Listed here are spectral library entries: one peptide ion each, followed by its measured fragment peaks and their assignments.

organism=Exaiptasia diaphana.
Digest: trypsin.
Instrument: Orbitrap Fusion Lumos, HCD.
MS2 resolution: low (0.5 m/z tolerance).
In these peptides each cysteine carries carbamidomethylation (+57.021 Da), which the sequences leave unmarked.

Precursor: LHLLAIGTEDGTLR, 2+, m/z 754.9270
120.15	33	?
129.12	37	?
136.09	28	?
143.07	13	?
147.10	17	?
159.04	25	?
166.03	19	?
175.08	22	y1+
185.09	13	?
201.10	16	?
223.14	22	a2+
226.11	15	?
234.12	29	?
244.13	15	?
251.11	100	b2+
252.08	15	?
364.23	77	b3+
365.19	16	b3+ M+1
435.16	15	?
446.19	35	y4+
477.31	19	b4+
548.32	32	b5+
661.35	15	b6+
698.44	19	y13++
737.47	20	?
745.45	15	?
791.32	13	y7+
800.27	15	?
848.31	61	y8+
849.34	27	y8+ M+1
857.31	28	?
961.39	46	y9+
962.38	22	y9+ M+1
970.42	17	?
1032.41	66	y10+
1033.39	32	y10+ M+1
1145.51	76	y11+
1146.49	42	y11+ M+1
1258.54	63	y12+
1259.54	35	y12+ M+1
Conf.: 99%

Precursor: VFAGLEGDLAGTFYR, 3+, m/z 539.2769
120.07	45	imm. F
136.06	13	imm. Y
175.04	15	y1+
219.10	32	a2+
247.11	17	b2+
284.15	12	?
286.37	13	?
313.15	15	?
338.17	14	y2+
348.71	13	?
389.28	11	?
426.09	12	?
441.09	14	?
460.22	12	a5+
461.29	11	?
468.17	12	y3-NH3+
472.22	13	?
475.11	11	?
485.15	23	y3+
486.18	15	?
488.12	16	b5+
504.04	12	?
511.16	11	?
521.10	21	?
522.13	24	?
530.28	16	?
543.16	13	?
572.22	15	?
573.27	11	?
586.25	19	y4+
625.22	16	y5-H2O+
626.13	12	?
643.23	100	y5+
644.19	40	y5+ M+1
645.26	12	?
696.22	18	y6-H2O+
714.26	58	y6+
715.20	23	y6+ M+1
789.27	35	b8+
790.28	14	b8+ M+1
Conf.: 99%

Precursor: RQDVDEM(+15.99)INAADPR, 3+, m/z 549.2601
129.13	53	a1+
130.08	15	?
143.09	19	b2++
147.03	14	?
175.05	19	y1+
185.08	13	?
187.13	14	?
213.09	13	?
221.14	18	?
244.13	22	?
272.11	61	y2+
312.09	25	?
328.29	14	?
330.09	19	?
369.07	15	?
412.15	17	?
499.37	18	b4+
517.35	18	?
527.21	16	?
529.28	17	y5+
531.23	14	?
540.62	31	?
542.70	19	?
543.40	27	prec-H2O+++
608.82	13	?
614.27	14	b5+
643.29	13	y6+
655.31	91	?
656.28	35	?
693.51	13	?
701.89	79	?
702.83	22	?
737.36	36	?
743.29	21	b6+
758.51	100	?
759.43	31	?
768.35	15	?
850.29	25	?
890.29	17	b7+
968.35	15	?
Conf.: 99%

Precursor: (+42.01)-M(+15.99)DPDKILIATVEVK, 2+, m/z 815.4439
120.02	79	?
129.14	89	?
130.07	40	?
136.09	64	?
147.13	49	y1+
201.11	40	?
246.14	49	y2+
258.12	34	?
320.09	47	?
321.09	34	?
341.14	36	?
357.16	36	?
569.54	39	?
619.33	35	?
646.28	37	y6+
663.45	63	y12++
680.40	34	?
751.32	37	?
758.29	40	b6+
759.30	41	y7+
775.34	33	?
776.32	43	?
777.30	49	?
783.56	100	?
866.30	32	?
867.29	51	?
868.28	68	?
869.34	45	?
871.33	40	b7+
872.41	72	y8+
890.36	34	?
980.39	50	?
981.37	73	?
982.41	70	?
985.49	44	y9+
1037.39	32	b9-H2O+
1080.43	47	?
1081.39	33	?
1195.43	46	?
1196.43	47	?
Conf.: 99%